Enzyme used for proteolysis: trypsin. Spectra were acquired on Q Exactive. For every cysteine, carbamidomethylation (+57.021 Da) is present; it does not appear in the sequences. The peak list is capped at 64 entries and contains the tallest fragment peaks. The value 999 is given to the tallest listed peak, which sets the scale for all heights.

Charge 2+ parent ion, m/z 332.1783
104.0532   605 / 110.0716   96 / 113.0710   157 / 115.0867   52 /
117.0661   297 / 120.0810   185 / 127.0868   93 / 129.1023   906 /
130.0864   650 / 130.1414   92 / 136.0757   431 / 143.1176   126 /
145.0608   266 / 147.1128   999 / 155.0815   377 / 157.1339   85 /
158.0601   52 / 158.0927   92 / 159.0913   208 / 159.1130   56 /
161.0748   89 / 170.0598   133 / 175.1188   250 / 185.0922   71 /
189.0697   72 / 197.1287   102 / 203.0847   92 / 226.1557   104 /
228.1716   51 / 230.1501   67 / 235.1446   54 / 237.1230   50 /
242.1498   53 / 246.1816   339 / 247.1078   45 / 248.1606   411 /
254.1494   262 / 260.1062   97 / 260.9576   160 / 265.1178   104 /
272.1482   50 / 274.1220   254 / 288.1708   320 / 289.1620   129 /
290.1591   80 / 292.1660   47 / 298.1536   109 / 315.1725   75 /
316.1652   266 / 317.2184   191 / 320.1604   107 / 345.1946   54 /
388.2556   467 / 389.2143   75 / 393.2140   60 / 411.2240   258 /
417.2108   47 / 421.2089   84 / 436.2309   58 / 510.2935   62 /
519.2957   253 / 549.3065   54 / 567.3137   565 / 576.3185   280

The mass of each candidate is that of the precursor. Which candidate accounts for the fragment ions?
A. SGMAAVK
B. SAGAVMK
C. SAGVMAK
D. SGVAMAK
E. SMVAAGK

The answer is A, SGMAAVK. Matched ions (b and y): 7 for A, 2 for B, 3 for C, 5 for D and 2 for E.

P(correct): 99%
Marked peaks: 104.0532 imm M, 117.0661 a2, 129.1023 y1-H2O, 130.0864 y1-NH3, 145.0608 b2, 147.1128 y1, 228.1716 y2-H2O, 242.1498 internal AAV, 246.1816 y2, 260.1062 internal GMA, 274.1220 internal MAA, 317.2184 y3, 388.2556 y4, 519.2957 y5, 576.3185 y6